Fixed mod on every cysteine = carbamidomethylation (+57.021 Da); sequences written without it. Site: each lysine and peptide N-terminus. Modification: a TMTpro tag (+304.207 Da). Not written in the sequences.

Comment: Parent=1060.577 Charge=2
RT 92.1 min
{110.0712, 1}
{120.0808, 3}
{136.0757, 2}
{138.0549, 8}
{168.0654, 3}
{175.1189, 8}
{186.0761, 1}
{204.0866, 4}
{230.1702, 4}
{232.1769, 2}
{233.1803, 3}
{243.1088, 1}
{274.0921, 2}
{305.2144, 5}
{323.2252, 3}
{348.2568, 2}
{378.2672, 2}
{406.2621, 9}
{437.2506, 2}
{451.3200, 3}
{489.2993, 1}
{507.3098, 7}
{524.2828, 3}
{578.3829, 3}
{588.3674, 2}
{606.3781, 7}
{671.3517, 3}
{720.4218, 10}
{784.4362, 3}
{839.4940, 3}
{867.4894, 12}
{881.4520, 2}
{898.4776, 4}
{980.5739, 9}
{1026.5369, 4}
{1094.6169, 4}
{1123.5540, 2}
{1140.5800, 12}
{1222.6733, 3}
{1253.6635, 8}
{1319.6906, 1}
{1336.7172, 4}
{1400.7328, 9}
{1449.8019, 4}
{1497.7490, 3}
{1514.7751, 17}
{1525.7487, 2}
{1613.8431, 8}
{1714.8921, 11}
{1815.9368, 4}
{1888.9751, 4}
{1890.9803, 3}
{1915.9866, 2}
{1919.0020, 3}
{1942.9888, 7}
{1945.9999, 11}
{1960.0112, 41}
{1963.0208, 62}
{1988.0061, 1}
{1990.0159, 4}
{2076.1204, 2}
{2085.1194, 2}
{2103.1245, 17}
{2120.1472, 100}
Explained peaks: y1 175.1189 | y3 437.2506 | y4 524.2828 | y5 671.3517 | y6 784.4362 | y7 898.4776 | y8 1026.5369 | y9 1140.5800 | y10 1253.6635 | y11 1400.7328 | y12 1514.7751 | y13 1613.8431 | y14 1714.8921 | b1 406.2621 | b2 507.3098 | b3 606.3781 | b4 720.4218 | b5 867.4894 | b6 980.5739 | b7 1094.6169 | b8 1222.6733 | b9 1336.7172 | b10 1449.8019 | y7-NH3 881.4520 | y9-NH3 1123.5540 | y12-NH3 1497.7490 | b2-H2O 489.2993 | b3-H2O 588.3674 | b9-NH3 1319.6906 | a1 378.2672 | a3 578.3829 | a5 839.4940 | parent 2120.1472 | imm. F 120.0808 | imm. Y 136.0757 | cleaved tag 305.2144
First choice: TTVNFINQNLFSYVR
Estimated probability: 99%
Mods: only the fixed ones; Formula: C91[13C]7H151N23[15N]2O27; Intensity explained: 59%; Backbone bonds with an ion: 13 of 14; Organism: Rattus norvegicus; Neutral mass: 2119.139 Da

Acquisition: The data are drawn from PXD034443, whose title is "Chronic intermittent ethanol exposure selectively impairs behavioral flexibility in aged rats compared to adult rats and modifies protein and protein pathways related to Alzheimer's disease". The sample derives from Rattus norvegicus. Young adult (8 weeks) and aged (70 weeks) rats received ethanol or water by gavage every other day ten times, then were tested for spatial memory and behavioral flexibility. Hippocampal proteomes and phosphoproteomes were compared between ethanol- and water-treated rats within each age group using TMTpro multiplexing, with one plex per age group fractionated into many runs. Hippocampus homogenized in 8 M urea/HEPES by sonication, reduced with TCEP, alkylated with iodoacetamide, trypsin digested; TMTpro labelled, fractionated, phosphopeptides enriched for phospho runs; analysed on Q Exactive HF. Conditions of this sample: material: hippocampus; time: aged (70 weeks old at start); tmt mix: ethanol gavage and water gavage rats; fraction: 20. For digestion, trypsin was used. Source instrument: Q Exactive HF.